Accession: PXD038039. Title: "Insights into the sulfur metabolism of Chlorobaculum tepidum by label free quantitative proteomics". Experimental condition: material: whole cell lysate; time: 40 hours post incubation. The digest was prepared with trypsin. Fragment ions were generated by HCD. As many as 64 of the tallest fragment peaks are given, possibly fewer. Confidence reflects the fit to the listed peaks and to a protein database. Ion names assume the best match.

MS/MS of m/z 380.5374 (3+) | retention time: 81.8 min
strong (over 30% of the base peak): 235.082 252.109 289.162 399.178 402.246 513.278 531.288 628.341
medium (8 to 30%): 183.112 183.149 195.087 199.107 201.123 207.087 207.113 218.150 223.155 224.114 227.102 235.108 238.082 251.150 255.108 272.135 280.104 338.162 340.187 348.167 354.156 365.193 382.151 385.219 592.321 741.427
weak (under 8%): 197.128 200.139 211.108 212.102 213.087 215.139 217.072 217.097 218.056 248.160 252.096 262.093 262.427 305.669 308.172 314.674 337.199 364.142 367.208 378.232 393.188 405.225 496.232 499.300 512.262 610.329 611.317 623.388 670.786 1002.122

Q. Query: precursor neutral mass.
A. It is 1138.590 Da, since (m/z − 1.00728) × 3 gives that value.

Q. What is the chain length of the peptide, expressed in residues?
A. 9 residues long.

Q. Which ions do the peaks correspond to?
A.
289.162: y2 +NR
402.246: y3 +L
531.288: y4 +E
628.341: y5 +P
314.674: y5++
741.427: y6 +I
399.178: b3 +FNH
512.262: b4 +I
272.135: y2-NH3
385.219: y3-NH3
513.278: y4-H2O
610.329: y5-H2O
611.317: y5-NH3
305.669: y5-H2O++
382.151: b3-NH3
199.107: internal PE-CO
223.155: internal HI-CO
224.114: internal NH-CO
227.102: internal PE
251.150: internal HI
252.109: internal NH
340.187: internal IPE
365.193: internal NHI

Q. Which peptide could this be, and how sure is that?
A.
1. FNHIPELNR, 99%

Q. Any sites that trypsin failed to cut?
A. No missed sites.

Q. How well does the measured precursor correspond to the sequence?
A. That is an error of +1.8 ppm, since the calculated m/z is 380.5367.

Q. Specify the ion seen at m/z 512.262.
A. m/z 512.262, ion b4, the first 4 residues (FNHI), charge 1+.

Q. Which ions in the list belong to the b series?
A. b3 and b4.